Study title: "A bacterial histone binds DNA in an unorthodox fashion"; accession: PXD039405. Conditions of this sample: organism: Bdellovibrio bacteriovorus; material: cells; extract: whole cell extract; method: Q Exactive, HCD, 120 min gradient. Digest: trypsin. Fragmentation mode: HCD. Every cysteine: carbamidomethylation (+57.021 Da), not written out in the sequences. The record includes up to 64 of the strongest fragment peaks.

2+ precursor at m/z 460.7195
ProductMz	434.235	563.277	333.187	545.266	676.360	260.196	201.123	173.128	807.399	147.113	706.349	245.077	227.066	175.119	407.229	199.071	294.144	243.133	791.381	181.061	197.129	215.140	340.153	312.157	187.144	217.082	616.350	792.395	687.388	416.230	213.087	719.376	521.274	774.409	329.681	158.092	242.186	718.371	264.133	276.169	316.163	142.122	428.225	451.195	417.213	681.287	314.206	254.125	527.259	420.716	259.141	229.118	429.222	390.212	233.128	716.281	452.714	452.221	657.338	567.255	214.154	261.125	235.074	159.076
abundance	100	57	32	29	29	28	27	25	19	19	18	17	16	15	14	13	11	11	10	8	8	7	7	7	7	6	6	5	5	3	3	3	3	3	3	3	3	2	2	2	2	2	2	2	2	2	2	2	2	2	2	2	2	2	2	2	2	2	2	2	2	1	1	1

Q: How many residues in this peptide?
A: It contains 8 residues.

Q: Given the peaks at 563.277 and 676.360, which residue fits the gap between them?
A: Gap 113.083: leucine or isoleucine (L/I), residue mass 113.084.

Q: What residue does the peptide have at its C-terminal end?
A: Arginine, symbol R.

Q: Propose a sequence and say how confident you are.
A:
1) EDLETGTR - 0.99

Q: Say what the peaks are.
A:
ion	m/z
y1	175.12
y2	276.17
y3	333.19
y4	434.24
y5	563.28
y6	676.36
y7	791.38
b2	245.08
y1-NH3	158.09
y2-NH3	259.14
y3-NH3	316.16
y4-NH3	417.21
y5-H2O	545.27
y6-H2O^2	329.68
b2-H2O	227.07
b3-H2O	340.15
a2	217.08
int TG	159.08
int DL-CO	201.12
int DL	229.12
int LE	243.13
Further peaks fit a co-eluting peptide: ITGQNPYK [z=2] - y1 147.11, b2 215.14, y3 407.23, y4 521.27, y6 706.35, y7 807.40